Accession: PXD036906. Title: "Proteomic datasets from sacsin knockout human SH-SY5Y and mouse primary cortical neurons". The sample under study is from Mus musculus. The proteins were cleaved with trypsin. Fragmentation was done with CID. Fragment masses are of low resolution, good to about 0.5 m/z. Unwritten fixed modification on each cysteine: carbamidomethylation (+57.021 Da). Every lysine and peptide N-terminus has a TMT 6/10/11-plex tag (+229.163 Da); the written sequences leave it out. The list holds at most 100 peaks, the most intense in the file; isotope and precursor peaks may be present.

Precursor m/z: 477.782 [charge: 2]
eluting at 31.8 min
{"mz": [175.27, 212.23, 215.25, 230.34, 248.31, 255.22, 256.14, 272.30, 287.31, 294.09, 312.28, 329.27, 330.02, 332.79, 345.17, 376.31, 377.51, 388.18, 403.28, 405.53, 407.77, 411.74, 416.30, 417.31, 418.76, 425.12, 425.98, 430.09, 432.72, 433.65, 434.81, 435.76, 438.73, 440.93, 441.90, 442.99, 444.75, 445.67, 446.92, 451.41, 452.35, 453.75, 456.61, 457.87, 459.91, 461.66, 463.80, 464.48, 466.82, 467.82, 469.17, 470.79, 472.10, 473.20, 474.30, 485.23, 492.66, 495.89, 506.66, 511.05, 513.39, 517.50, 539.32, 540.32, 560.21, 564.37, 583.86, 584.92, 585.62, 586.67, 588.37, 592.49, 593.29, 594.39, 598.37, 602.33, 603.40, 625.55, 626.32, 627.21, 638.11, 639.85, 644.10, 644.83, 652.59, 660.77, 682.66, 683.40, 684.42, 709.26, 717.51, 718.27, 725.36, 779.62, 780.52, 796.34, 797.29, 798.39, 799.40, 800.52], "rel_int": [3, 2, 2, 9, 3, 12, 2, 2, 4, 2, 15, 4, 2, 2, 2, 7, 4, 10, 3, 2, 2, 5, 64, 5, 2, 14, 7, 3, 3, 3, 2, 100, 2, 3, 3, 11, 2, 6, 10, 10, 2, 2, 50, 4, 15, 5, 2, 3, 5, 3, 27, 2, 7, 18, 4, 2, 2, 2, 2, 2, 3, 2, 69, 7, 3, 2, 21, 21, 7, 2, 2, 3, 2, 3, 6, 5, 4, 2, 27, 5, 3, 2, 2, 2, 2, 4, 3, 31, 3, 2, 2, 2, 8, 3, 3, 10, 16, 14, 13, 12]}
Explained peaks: 175.27 = y1 +R, 272.30 = y2 +P, 329.27 = y3 +G, 539.32 = y5 +PL, 287.31 = b1 +G, 416.30 = b2 +E, 513.39 = b3 +P, 626.32 = b4 +L, 683.40 = b5 +G, 255.22 = y2-NH3, 312.28 = y3-NH3, 388.18 = a2, 417.31 = b2 isotope, 540.32 = y5 isotope, 627.21 = b4 isotope, 684.42 = b5 isotope
Match: GEPLGPR (95%)
PTMs: only the fixed ones | Molecular formula: C39[13C]4H72N11[15N]O12 | Calculated monoisotopic mass: 953.5497 Da | Explained intensity: 32% | Observed mass: 953.549 Da